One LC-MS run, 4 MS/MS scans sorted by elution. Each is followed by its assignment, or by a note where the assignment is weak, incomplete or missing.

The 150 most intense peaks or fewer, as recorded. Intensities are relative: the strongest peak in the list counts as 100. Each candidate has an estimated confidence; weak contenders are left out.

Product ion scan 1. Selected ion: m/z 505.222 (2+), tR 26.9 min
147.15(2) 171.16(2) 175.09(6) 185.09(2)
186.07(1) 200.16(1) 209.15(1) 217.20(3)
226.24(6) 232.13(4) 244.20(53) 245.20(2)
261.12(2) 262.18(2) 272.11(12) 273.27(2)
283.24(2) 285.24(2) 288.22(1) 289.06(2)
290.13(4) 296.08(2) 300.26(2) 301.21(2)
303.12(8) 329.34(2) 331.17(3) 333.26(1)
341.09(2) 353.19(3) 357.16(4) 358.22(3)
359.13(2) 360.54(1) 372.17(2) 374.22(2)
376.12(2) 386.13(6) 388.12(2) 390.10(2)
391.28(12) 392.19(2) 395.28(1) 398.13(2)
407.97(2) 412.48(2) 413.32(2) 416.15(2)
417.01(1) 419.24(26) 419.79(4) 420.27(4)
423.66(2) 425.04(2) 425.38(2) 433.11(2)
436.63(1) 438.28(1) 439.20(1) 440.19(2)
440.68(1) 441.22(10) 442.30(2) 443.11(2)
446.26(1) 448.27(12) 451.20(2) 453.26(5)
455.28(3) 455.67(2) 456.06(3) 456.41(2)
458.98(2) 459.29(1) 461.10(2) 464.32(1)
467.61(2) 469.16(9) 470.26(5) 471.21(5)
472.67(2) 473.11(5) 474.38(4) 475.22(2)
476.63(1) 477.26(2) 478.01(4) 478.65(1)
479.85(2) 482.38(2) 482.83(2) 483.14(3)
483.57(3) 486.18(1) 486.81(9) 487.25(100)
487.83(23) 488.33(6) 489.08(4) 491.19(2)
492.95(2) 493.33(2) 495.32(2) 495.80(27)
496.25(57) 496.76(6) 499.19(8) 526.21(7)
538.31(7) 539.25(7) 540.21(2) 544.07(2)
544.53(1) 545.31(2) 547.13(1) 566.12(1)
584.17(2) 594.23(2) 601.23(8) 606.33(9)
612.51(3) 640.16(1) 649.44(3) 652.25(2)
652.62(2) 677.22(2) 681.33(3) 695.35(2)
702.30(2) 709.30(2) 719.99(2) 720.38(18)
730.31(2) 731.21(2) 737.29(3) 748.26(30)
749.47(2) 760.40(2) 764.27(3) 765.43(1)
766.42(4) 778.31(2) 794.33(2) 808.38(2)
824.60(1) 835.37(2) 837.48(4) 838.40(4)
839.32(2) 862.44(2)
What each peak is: no assignments
What it could be: unidentified

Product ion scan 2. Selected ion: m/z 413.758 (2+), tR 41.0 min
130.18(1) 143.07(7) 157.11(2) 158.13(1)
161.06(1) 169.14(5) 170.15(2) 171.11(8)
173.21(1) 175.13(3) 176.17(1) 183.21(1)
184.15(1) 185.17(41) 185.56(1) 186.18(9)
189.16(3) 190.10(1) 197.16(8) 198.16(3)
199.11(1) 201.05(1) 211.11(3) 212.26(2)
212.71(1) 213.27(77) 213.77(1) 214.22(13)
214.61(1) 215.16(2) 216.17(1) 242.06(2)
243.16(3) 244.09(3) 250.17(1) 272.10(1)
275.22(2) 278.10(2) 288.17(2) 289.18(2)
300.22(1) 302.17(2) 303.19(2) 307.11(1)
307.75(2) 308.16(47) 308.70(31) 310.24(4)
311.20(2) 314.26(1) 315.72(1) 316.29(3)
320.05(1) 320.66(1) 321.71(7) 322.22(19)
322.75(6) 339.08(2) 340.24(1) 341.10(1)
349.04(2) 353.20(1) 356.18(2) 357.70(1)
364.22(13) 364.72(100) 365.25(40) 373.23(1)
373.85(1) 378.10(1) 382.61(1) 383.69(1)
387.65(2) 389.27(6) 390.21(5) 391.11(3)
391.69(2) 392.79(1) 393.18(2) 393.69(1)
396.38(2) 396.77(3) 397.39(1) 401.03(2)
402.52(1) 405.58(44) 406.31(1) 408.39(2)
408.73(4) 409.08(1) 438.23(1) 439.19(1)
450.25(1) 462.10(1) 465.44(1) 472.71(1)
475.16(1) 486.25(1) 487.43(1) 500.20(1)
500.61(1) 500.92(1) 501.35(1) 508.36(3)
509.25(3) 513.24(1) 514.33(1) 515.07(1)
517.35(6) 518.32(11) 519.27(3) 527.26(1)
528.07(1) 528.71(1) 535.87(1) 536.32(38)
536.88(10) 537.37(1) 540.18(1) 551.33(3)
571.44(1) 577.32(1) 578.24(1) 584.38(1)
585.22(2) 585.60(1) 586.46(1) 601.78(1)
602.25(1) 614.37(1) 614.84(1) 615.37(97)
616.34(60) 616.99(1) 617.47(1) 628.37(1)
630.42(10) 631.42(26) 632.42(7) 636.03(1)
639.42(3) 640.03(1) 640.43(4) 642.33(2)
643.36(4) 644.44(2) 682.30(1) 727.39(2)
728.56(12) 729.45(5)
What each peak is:
175.13 y1 +R
389.27 y3 +LT
185.17 b2 +AI
242.06 b3 +G
551.33 b6 +PVL
405.58 parent-NH3(2+)
What it could be:
* AIGPVLTR (45%)
* IVPGATLR (10%)

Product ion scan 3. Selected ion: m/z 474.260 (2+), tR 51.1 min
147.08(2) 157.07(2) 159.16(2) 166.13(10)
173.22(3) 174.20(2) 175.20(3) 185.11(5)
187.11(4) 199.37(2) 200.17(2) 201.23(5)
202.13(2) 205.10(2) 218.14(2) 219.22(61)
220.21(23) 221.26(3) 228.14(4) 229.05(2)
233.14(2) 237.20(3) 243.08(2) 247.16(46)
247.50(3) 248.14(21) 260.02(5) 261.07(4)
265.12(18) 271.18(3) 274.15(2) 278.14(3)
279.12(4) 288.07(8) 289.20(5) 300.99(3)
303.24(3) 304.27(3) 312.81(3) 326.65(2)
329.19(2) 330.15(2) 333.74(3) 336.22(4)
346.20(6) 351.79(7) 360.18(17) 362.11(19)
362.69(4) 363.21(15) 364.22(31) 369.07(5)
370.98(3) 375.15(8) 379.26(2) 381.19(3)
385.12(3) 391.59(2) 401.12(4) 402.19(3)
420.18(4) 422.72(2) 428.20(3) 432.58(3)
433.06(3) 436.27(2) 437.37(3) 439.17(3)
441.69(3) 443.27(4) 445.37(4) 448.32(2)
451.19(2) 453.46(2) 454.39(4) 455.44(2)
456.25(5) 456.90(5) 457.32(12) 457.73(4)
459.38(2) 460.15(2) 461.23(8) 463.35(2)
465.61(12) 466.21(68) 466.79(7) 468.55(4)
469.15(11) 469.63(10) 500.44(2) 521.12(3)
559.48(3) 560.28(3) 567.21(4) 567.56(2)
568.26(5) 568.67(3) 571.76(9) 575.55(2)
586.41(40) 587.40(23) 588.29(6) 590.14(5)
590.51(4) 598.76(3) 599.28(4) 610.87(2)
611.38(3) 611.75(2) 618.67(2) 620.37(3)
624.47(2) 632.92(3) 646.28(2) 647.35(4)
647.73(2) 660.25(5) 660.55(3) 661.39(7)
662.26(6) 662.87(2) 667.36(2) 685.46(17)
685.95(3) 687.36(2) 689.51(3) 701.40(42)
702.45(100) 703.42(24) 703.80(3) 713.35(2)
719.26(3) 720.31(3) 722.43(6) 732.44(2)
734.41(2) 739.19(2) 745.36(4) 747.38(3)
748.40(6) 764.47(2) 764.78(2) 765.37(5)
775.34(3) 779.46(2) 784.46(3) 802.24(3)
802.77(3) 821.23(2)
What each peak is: no assignments
What it could be: unassigned

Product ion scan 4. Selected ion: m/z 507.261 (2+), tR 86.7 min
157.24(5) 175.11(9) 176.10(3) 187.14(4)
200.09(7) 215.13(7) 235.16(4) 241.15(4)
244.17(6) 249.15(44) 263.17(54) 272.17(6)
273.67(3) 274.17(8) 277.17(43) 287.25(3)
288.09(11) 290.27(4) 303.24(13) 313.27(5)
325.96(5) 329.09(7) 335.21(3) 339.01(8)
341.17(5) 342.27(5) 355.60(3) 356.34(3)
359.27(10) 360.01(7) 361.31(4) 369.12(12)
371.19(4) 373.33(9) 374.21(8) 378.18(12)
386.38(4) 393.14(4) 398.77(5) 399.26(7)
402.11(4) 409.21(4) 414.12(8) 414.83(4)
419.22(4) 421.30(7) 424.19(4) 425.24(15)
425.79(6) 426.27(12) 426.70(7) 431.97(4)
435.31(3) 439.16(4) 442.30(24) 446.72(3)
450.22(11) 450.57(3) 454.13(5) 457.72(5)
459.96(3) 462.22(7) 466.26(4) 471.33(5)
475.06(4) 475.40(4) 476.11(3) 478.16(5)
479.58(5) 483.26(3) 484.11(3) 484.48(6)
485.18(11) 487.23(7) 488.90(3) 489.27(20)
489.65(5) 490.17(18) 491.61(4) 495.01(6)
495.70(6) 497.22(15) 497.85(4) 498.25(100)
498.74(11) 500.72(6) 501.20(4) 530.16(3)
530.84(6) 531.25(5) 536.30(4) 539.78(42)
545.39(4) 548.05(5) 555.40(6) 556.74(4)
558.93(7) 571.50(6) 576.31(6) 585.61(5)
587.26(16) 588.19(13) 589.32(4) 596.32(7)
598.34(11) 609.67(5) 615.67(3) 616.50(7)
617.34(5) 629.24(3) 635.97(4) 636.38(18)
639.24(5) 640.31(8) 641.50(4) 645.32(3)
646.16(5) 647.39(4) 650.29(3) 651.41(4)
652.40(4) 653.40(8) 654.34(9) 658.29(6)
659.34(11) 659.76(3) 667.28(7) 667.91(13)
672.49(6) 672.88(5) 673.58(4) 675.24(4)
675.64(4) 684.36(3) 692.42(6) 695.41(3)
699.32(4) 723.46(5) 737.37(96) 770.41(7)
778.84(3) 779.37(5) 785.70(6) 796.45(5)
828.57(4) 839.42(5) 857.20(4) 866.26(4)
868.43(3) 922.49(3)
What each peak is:
175.11 y1 +R
303.24 y2 +Q
450.22 y3 +F
636.38 y4 +W
737.37 y5 +T
369.12 y5(2+)
277.17 b2 +YL
378.18 b3 +T
839.42 b6 +WFQ
249.15 a2
498.25 parent-H2O(2+)
What it could be:
* YLTWFQR (85%)
Modifications: none | Chemical formula: C50H68N12O11 | Theoretical neutral mass: 1012.5131 Da | Source protein: CCR4-NOT transcription complex subunit 3 (AB1Y20_000584, A0AB34K8F4) | Position in protein: 663-669

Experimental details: The sample under study is from Prymnesium parvum. Protein cleavage by trypsin. These are CID spectra acquired on Orbitrap Fusion. Fragment tolerance: 0.5 m/z.